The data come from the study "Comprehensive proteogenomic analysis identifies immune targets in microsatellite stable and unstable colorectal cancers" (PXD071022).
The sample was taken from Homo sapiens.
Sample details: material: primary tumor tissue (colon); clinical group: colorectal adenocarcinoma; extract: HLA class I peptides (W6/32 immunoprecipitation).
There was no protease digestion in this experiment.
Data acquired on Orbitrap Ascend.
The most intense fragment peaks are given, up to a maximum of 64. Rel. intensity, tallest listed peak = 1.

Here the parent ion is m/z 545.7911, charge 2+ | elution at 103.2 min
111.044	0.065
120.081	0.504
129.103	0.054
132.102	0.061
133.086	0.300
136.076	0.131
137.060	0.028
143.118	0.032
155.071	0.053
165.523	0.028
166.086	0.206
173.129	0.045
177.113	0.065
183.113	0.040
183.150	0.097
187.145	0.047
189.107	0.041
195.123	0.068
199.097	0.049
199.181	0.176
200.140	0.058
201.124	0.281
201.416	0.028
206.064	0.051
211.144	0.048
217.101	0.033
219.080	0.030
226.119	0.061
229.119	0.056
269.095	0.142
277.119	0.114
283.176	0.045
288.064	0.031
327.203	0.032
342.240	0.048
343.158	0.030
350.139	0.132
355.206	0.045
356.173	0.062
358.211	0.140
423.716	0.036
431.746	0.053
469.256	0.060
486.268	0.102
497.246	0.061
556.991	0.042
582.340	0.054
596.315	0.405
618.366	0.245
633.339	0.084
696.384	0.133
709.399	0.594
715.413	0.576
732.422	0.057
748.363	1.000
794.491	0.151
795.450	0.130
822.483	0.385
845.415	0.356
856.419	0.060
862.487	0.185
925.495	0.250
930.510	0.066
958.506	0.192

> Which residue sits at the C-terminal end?
Phenylalanine, F.

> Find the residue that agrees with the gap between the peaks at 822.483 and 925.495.
The residue matching the gap of 103.012 is cysteine (C), residue mass 103.009.

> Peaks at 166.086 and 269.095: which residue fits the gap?
The spacing comes out at 103.009. That corresponds to cysteine (C), residue mass 103.009.

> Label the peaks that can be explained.
166.09 [y1 +F]; 269.10 [y2 +C]; 497.25 [b4]; 596.32 [b5 +V]; 709.40 [b6 +L]; 355.21 [b6^2]; 822.48 [b7 +I]; 925.50 [b8 +C]; 794.49 [a7]; 327.20 [internal NVL]; 120.08 [F immonium]

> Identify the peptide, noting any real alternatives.
1. REPNVLICF, probability 99%